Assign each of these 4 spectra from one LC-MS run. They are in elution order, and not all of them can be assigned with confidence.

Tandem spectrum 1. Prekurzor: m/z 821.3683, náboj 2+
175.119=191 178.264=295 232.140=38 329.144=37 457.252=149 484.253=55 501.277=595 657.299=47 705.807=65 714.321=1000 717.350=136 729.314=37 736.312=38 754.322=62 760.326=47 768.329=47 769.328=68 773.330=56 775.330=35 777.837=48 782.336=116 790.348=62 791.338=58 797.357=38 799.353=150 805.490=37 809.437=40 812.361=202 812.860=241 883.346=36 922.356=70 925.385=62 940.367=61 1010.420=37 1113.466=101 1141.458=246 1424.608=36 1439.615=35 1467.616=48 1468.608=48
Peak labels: y_1 +R = 175.12; y_4 +PQT = 501.28; y_12++ = 657.30; y_13++ +N = 714.32; b_3 +VDN = 329.14; b_9 = 925.39; b_11 +SE = 1141.46; b_14 +PQT = 1467.62; y_4-NH3 = 484.25; y_13-NH3++ = 705.81; a_11 = 1113.47; a_14 = 1439.62; precursor-H2O++ = 812.36; precursor-NH3++ = 812.86; b_14 isotope = 1468.61
Leading candidate: VDNSSLTGESEPQTR plus a sodium ion in place of a proton (+21.982 Da), site not determined, 40%

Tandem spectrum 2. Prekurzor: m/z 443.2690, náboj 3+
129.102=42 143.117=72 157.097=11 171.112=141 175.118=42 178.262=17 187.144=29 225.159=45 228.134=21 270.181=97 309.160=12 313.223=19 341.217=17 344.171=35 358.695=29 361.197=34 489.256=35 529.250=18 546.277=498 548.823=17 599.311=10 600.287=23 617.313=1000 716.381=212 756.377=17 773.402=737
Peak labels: y_1-H2O = 129.10
Leading candidate: [Carbamidomethyl]-TIQDKGIVVGIK, 15%; alternatively TIQDK[Carbamidomethyl]GIVVGIK, 15%
These differ only in where the modification sits.

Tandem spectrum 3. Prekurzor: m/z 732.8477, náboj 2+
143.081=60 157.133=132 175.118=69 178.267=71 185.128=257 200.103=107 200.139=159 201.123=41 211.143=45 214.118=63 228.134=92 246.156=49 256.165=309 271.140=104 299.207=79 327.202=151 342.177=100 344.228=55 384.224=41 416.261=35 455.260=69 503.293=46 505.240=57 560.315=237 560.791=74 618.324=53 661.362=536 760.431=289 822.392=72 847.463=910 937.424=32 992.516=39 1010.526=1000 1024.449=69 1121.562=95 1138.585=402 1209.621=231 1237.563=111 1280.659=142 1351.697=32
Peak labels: y_1 +R = 175.12; y_7 = 822.39; y_8 +D = 937.42; y_9 +S = 1024.45; y_11 +VN = 1237.56; b_2 +NI = 228.13; b_3 +V = 327.20; a_2 = 200.14; a_3 = 299.21
Leading candidate: NIVNSDGGPYVC[Propionamide]R, 35%

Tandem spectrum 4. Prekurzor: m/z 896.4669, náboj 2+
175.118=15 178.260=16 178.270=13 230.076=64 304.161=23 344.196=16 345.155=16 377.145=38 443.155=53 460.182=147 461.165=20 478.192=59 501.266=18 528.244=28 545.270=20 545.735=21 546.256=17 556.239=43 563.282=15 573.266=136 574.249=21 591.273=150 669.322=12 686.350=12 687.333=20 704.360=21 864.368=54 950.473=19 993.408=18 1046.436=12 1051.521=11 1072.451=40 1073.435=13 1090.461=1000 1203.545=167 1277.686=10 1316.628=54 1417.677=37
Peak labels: none
Leading candidate: unassigned

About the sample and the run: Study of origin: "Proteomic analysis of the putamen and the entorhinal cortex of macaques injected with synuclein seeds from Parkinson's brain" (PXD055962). Putamen and entorhinal cortex patches lysed in RIPA; 5 µg protein short SDS-PAGE, in-gel trypsin digestion, peptide extraction; label-free LC-MS/MS on Orbitrap Fusion Lumos. Sample details: organism: Papio (baboon). Digestion enzyme: trypsin. Recorded with HCD fragmentation (instrument: Orbitrap Fusion Lumos).